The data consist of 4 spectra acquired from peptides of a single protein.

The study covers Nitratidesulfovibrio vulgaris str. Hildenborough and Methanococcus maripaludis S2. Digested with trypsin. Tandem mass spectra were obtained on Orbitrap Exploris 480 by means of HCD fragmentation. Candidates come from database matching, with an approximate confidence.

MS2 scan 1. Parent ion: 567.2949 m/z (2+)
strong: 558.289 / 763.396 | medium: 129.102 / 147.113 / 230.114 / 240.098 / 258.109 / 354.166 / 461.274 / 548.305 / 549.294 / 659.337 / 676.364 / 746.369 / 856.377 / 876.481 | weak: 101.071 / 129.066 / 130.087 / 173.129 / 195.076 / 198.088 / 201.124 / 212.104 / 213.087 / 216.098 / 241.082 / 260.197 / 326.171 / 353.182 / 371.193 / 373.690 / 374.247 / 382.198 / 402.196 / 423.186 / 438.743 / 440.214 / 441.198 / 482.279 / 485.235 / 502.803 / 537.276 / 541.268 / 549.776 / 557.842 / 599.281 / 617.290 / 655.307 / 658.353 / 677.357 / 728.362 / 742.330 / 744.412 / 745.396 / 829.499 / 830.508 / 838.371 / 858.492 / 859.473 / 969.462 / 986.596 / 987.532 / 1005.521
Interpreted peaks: 147.113 is y1 +K; 260.197 is y2 +I; 461.274 is y4 +SN; 548.305 is y5 +S; 676.364 is y6 +Q; 763.396 is y7 +S; 382.198 is y7^2; 876.481 is y8 +L; 438.743 is y8^2; 1005.521 is y9 +E; 258.109 is b2 +QE; 371.193 is b3 +L; 129.102 is y1-18; 130.087 is y1-17; 658.353 is y6-18; 659.337 is y6-17; 746.369 is y7-17; 373.690 is y7-17^2; 240.098 is b2-18; 241.082 is b2-17; 353.182 is b3-18; 354.166 is b3-17; 440.214 is b4-18; 441.198 is b4-17; 655.307 is b6-18; 856.377 is b8-18; 969.462 is b9-18; 101.071 is a1; 230.114 is a2; 558.289 is precursor-18^2; 173.129 is LS-28 internal; 198.088 is SQ-18 internal; 201.124 is LS internal; 216.098 is SQ internal
Possible peptides:
- QELSQSSNIK	secure, 99%

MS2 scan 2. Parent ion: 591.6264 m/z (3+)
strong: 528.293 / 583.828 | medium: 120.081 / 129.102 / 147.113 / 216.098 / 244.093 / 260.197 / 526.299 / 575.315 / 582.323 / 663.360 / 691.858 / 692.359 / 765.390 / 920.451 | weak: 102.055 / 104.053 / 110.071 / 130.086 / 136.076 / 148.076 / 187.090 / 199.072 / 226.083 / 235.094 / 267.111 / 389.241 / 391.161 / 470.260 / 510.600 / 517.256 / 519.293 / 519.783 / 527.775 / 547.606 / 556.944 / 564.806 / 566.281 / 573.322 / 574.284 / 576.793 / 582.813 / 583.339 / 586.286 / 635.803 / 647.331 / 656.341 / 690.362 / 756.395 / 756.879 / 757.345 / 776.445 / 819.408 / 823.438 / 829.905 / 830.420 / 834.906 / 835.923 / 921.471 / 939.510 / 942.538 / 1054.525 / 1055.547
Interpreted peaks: 147.113 is y1 +K; 260.197 is y2 +L; 389.241 is y3 +E; 526.299 is y4 +H; 663.360 is y5 +H; 776.445 is y6 +L; 939.510 is y7 +Y; 470.260 is y7^2; 1054.525 is y8 +D; 527.775 is y8^2; 656.341 is y10^2 +EK; 691.858 is y11^2 +A; 765.390 is y12^2 +F; 510.600 is y12^3; 829.905 is y13^2 +E; 244.093 is b2 +NE; 391.161 is b3 +F; 757.345 is b12^2; 129.102 is y1-18; 130.086 is y1-17; 582.813 is y9-18^2; 647.331 is y10-18^2; 756.395 is y12-18^2; 756.879 is y12-17^2; 226.083 is b2-18; 216.098 is a2; 517.256 is LHHE internal; 102.055 is Imm-E; 110.071 is Imm-H; 120.081 is Imm-F; 136.076 is Imm-Y; 692.359 is y11^2 isotope
Possible peptides:
- NEFAEKDYLHHELK	secure, 99%

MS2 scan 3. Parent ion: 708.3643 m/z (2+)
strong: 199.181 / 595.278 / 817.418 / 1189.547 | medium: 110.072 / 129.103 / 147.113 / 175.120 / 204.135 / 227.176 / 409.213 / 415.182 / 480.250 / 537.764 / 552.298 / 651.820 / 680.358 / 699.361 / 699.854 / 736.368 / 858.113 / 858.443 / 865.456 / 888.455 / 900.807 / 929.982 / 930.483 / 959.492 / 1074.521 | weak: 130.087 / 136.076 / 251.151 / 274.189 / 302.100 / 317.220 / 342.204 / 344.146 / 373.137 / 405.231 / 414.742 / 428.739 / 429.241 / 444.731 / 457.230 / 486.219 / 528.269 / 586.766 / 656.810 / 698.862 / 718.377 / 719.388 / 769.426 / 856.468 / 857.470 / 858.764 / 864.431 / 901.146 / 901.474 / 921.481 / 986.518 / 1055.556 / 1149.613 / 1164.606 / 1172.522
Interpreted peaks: 175.120 is y1 +R; 274.189 is y2 +V; 405.231 is y3 +M; 552.298 is y4 +F; 680.358 is y5 +Q; 817.418 is y6 +H; 409.213 is y6^2; 888.455 is y7 +A; 444.731 is y7^2; 959.492 is y8 +A; 480.250 is y8^2; 1074.521 is y9 +D; 537.764 is y9^2; 1189.547 is y10 +D; 595.278 is y10^2; 651.820 is y11^2 +I; 227.176 is b2 +LI; 342.204 is b3 +D; 457.230 is b4 +D; 528.269 is b5 +A; 736.368 is b7 +AH; 864.431 is b8 +Q; 1172.522 is y10-17; 586.766 is y10-17^2; 199.181 is a2; 699.361 is precursor-18^2; 699.854 is precursor-17^2; 302.100 is DDA internal; 344.146 is IDD internal; 373.137 is DDAA internal; 415.182 is IDDA internal; 110.072 is Imm-H
Possible peptides:
- LIDDAAHQFMVR	secure, 99%

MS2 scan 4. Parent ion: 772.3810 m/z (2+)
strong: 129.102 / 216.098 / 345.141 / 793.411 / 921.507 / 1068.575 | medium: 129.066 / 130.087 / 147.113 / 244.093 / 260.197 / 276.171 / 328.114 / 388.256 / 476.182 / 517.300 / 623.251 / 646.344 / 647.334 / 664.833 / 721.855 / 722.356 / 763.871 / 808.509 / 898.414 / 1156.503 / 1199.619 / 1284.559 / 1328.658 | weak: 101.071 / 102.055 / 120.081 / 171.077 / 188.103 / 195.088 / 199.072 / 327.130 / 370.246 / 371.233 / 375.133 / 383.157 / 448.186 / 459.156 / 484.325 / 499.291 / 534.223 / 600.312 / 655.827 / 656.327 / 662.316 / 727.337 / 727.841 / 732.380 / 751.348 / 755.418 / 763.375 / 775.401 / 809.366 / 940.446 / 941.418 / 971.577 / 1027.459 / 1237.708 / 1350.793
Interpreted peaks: 147.113 is y1 +K; 260.197 is y2 +L; 388.256 is y3 +Q; 517.300 is y4 +E; 646.344 is y5 +E; 793.411 is y6 +F; 921.507 is y7 +K; 1068.575 is y8 +F; 1199.619 is y9 +M; 600.312 is y9^2; 1328.658 is y10 +E; 664.833 is y10^2; 721.855 is y11^2 +N; 216.098 is b2 +TN; 345.141 is b3 +E; 476.182 is b4 +M; 623.251 is b5 +F; 751.348 is b6 +K; 898.414 is b7 +F; 1027.459 is b8 +E; 1156.503 is b9 +E; 1284.559 is b10 +Q; 129.102 is y1-18; 130.087 is y1-17; 370.246 is y3-18; 371.233 is y3-17; 499.291 is y4-18; 775.401 is y6-18; 655.827 is y10-18^2; 199.072 is b2-17; 327.130 is b3-18; 328.114 is b3-17; 459.156 is b4-17; 188.103 is a2; 448.186 is a4; 763.375 is precursor-18^2; 763.871 is precursor-17^2; 244.093 is NE internal; 276.171 is FK internal; 375.133 is NEM internal; 534.223 is FEEQ internal; 101.071 is Imm-Q; 102.055 is Imm-E; 120.081 is Imm-F; 656.327 is y10-18^2 isotope; 722.356 is y11^2 isotope
Possible peptides:
- TNEMFKFEEQLK	secure, 99%

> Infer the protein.
Peptide chain release factor subunit 1 (prf1, P61731, Methanococcus maripaludis).

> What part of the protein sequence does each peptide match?
QELSQSSNIK (49-58), LIDDAAHQFMVR (189-200), NEFAEKDYLHHELK (231-244), TNEMFKFEEQLK (346-357).

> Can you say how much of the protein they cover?
48 of 419 residues; coverage 11%.